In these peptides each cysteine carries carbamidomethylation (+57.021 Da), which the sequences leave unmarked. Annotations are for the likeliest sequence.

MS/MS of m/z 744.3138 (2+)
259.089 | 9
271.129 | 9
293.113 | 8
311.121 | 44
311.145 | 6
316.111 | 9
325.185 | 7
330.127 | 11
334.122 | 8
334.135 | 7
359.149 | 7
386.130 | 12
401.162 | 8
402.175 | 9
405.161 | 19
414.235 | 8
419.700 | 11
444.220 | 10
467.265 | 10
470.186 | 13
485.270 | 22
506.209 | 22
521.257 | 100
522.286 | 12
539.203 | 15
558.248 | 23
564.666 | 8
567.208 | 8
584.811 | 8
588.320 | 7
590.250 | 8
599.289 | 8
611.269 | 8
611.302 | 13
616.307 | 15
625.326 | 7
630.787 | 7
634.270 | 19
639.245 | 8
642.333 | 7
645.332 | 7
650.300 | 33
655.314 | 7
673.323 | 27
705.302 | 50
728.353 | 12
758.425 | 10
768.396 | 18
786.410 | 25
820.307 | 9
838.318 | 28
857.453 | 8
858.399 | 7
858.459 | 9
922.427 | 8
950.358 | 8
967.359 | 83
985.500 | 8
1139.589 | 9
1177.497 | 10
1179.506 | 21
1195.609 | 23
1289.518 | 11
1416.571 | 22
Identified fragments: 311.121 (y2) | 521.257 (y4) | 650.300 (y5) | 567.208 (b6) | 838.318 (b9) | 967.359 (b10) | 1177.497 (b12) | 293.113 (y2-H2O) | 386.130 (b5-H2O) | 820.307 (b9-H2O) | 539.203 (a6) | 330.127 (int(AEE)) | 401.162 (int(AAEE))
Proposed peptide: SSDGGYAAEEPLYE (more likely than not)
Measured neutral mass: 1486.613 Da

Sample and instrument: The sample derives from Caulobacter vibrioides NA1000. Conditions of this sample: strain: NA1000; medium: PYE. Digestion: trypsin. Spectrometer: timsTOF Pro.